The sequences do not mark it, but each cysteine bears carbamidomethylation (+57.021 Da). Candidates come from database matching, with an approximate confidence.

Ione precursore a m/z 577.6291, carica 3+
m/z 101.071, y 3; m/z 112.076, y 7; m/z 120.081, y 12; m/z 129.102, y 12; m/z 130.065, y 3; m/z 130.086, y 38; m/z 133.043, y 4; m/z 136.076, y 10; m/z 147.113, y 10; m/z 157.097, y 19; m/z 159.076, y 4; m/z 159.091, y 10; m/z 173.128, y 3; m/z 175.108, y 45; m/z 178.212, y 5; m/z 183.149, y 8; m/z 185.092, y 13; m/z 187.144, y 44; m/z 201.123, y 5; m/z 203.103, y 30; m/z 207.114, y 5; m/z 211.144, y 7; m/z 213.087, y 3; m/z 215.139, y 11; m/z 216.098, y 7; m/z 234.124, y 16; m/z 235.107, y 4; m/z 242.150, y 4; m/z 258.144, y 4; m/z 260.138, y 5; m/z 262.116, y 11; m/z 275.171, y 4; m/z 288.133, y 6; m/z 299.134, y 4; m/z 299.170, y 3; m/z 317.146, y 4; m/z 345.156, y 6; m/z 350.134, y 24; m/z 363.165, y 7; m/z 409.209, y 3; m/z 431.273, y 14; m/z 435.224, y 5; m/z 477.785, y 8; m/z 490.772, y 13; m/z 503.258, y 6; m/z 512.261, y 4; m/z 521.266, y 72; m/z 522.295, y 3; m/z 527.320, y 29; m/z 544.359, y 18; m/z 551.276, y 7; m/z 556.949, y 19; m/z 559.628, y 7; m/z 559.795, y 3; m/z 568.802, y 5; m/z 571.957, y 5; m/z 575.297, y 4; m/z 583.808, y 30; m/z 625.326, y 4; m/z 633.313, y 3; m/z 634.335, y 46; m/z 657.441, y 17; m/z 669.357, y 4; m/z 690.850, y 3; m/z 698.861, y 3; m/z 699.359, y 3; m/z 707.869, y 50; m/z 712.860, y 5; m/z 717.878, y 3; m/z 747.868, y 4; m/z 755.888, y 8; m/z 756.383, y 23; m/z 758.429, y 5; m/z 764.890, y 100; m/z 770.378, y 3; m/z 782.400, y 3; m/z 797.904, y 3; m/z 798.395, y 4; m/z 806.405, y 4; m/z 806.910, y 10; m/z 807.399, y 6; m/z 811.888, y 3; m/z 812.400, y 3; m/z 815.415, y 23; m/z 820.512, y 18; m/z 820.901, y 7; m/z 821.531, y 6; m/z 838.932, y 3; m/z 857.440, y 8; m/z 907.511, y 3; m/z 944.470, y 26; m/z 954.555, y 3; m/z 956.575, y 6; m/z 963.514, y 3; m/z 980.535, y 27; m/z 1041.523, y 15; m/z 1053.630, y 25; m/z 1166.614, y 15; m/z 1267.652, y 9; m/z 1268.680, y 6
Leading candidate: TTNFTWCYLLRQK
Match confidence: confident, 99%
Modifications: only the fixed ones
Calculated monoisotopic mass: 1729.8610 Da
Neutral mass: 1729.865 Da
Termini: one end was not made by the enzyme
Peak labels: 101.071: imm(Q), 120.081: imm(F), 129.102: y1-H2O, 130.086: y1-NH3, 133.043: imm(C(cam)), 136.076: imm(Y), 147.113: y1, 159.091: imm(W), 175.108: a2, 185.092: b2-H2O, 203.103: b2, 216.098: int. TN, 234.124: int. NF-CO, 258.144: y2-NH3, 260.138: int. TW-CO, 262.116: int. NF, 275.171: y2, 288.133: int. TW, 299.134: b3-H2O, 317.146: b3, 345.156: int. TNF-H2O, 363.165: int. TNF, 431.273: y3, 490.772: y7 2+, 544.359: y4, 571.957: precursor-NH3 3+, 575.297: y8-NH3 2+, 583.808: y8 2+, 625.326: y9-H2O 2+, 634.335: y9 2+, 657.441: y5, 698.861: y10-H2O 2+, 699.359: y10-NH3 2+, 707.869: y10 2+, 755.888: y11-H2O 2+, 756.383: y11-NH3 2+, 764.890: y11 2+, 806.405: y12-H2O 2+, 815.415: y12 2+, 820.512: y6, 963.514: y7-NH3, 980.535: y7, 1166.614: y8, 1267.652: y9

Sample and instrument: Conditions of this sample: run type: standard; material: synthetic tryptic peptide pool. Spectra from Orbitrap Fusion ETD, fragmentation method HCD. The peptides are synthetic standards.